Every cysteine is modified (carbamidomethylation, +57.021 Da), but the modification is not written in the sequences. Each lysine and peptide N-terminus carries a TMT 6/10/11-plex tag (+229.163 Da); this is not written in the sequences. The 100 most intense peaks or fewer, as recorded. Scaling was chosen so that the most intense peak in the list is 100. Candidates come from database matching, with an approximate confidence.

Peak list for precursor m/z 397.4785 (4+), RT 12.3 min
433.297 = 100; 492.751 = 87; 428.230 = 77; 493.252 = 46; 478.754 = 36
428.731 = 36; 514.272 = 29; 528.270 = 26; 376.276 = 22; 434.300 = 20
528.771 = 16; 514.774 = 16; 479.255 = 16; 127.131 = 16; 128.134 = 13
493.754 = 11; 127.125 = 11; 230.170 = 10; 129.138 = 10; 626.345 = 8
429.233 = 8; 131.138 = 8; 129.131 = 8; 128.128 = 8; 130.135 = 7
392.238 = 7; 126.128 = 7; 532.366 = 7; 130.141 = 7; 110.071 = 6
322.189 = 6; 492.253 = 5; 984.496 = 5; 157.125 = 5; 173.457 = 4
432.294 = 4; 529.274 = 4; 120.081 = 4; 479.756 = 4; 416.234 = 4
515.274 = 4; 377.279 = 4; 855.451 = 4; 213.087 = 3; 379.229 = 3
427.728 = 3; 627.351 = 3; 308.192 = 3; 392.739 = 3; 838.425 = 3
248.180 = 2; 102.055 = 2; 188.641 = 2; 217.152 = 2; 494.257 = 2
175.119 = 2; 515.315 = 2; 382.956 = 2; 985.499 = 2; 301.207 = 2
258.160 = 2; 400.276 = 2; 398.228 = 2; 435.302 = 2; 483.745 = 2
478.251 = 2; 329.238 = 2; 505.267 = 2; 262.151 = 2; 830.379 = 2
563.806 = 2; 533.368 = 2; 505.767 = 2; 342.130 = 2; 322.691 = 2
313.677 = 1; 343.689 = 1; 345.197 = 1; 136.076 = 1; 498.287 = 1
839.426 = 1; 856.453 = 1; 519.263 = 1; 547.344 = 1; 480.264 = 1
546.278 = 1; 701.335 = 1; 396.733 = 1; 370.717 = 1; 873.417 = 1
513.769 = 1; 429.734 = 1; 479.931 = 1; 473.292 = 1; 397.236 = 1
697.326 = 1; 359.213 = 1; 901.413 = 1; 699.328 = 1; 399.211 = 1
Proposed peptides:
1. ERQPDEAVGK, secure
Modified residues: only the fixed ones | Elemental formula: C62[13C]8H117N17[15N]2O22 | Mass error: +1.2 ppm | Order not shown by the fragments: none
Annotation: {"433.297": "y2", "492.751": "b6²⁺", "428.230": "b5²⁺", "493.252": "b6²⁺ M+1", "428.731": "b5²⁺ M+1", "528.270": "b7²⁺", "376.276": "y1", "434.300": "y2 M+1", "528.771": "b7²⁺ M+1", "127.131": "tag reporter", "128.134": "tag reporter", "493.754": "b6²⁺ M+2", "127.125": "tag reporter", "230.170": "cleaved tag", "129.138": "tag reporter", "626.345": "b3-NH3", "429.233": "b5²⁺ M+2", "131.138": "tag reporter", "129.131": "tag reporter", "128.128": "tag reporter", "130.135": "tag reporter", "126.128": "tag reporter", "532.366": "y3", "130.141": "tag reporter", "322.189": "b3²⁺", "984.496": "b6", "529.274": "b7²⁺ M+2", "377.279": "y1 M+1", "855.451": "b5", "213.087": "internal-PD", "627.351": "b3-NH3 M+1", "838.425": "b5-NH3", "102.055": "imm E", "188.641": "y1²⁺", "217.152": "y2²⁺", "494.257": "b6²⁺ M+3", "515.315": "b2", "985.499": "b6 M+1", "258.160": "b2²⁺", "435.302": "y2 M+2", "483.745": "b6-H2O²⁺", "533.368": "y3 M+1", "342.130": "internal-PDE", "322.691": "b3²⁺ M+1", "313.677": "b3-NH3²⁺", "498.287": "b2-NH3", "839.426": "b5-NH3 M+1", "856.453": "b5 M+1", "519.263": "b7-H2O²⁺", "370.717": "b4²⁺", "429.734": "b5²⁺ M+3", "359.213": "b1"}

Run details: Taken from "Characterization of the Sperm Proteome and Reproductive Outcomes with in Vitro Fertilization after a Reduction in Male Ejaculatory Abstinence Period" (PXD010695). Sample from Homo sapiens. Sample details: material: sperm from semen; clinical group: normal. Proteins were proteolysed with trypsin. Which instrument and fragmentation? Orbitrap Fusion and HCD.